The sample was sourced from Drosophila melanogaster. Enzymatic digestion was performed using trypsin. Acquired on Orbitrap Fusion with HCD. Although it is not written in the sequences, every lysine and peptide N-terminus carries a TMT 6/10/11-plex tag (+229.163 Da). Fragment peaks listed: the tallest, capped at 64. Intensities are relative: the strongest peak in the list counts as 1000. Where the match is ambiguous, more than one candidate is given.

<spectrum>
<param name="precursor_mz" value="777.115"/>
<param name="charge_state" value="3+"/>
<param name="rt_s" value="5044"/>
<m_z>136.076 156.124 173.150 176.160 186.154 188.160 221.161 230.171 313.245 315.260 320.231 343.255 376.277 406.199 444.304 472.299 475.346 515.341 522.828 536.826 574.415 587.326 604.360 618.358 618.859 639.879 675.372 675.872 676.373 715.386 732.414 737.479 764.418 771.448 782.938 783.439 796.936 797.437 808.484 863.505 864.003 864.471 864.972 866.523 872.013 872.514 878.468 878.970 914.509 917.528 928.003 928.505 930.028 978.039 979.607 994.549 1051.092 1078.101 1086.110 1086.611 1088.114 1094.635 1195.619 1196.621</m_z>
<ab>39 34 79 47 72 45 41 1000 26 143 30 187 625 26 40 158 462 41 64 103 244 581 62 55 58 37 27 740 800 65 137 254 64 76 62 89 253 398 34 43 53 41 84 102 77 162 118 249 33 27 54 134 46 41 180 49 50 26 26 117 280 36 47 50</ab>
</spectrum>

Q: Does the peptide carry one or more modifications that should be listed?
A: No.

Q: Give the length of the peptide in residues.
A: Residue count: 13.

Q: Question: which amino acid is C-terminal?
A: K, that is, lysine.

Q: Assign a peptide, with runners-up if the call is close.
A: LEDQKYDLEYVVK, 99%

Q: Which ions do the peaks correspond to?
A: y(1) (376.28); y(2) (475.35); y(3) (574.42); y(4) (737.48); y(5) (866.52); y(6) (979.61); y(7) (1094.64); y(10) 2+ (872.01); b(1) (343.26); b(2) (472.30); b(3) (587.33); b(4) (715.39); b(5) 2+ (536.83); b(6) 2+ (618.36); b(7) 2+ (675.87); b(8) 2+ (732.41); b(9) 2+ (796.94); b(10) 2+ (878.47); b(11) 2+ (928.00); y(10)-NH3 2+ (863.51); a(1) (315.26); a(2) (444.30); precursor-NH3 3+ (771.45); int(LEY) (406.20); int(DQKY) (764.42); imm Y (136.08); whole tag (230.17); b(6) 2+ isotope (618.86); b(7) 2+ isotope (676.37); b(9) 2+ isotope (797.44); y(10)-NH3 2+ isotope (864.00)